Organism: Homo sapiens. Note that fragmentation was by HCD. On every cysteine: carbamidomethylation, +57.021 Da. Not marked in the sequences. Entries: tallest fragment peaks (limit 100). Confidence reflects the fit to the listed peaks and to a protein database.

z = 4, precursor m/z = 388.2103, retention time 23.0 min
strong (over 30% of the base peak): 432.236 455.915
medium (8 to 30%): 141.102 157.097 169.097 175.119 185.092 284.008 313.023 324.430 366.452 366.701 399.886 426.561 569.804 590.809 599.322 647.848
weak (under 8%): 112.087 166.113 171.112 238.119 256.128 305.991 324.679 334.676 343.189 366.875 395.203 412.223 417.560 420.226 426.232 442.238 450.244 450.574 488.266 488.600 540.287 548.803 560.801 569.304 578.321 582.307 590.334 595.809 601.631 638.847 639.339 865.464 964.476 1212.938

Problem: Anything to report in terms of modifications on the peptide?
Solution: None to report.

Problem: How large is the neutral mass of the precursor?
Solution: 1548.812 Da, the result of (m/z minus 1.00728) times 4.

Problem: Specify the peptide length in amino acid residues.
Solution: 15 amino acid residues.

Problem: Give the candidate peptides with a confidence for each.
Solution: SPAPTGRPTPGAERR (0.99)

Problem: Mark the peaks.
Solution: 175.119 = y1+, 166.113 = y2++, 343.189 = y6++, 442.238 = y8++, 548.803 = y10++, 599.322 = y11++, 399.886 = y11+++, 647.848 = y12++, 432.236 = y12+++, 324.430 = y12++++, 455.915 = y13+++, 488.266 = y14+++, 366.452 = y14++++, 185.092 = b2+, 256.128 = b3+, 334.676 = y6-NH3++, 540.287 = y10-NH3++, 590.809 = y11-NH3++, 638.847 = y12-H2O++, 639.339 = y12-NH3++, 238.119 = b3-H2O+, 157.097 = a2+, 141.102 = int. PA-CO, 169.097 = int. PA, 112.087 = imm(R-NH3), 324.679 = y12++++ isotope, 366.701 = y14++++ isotope, 488.600 = y14+++ isotope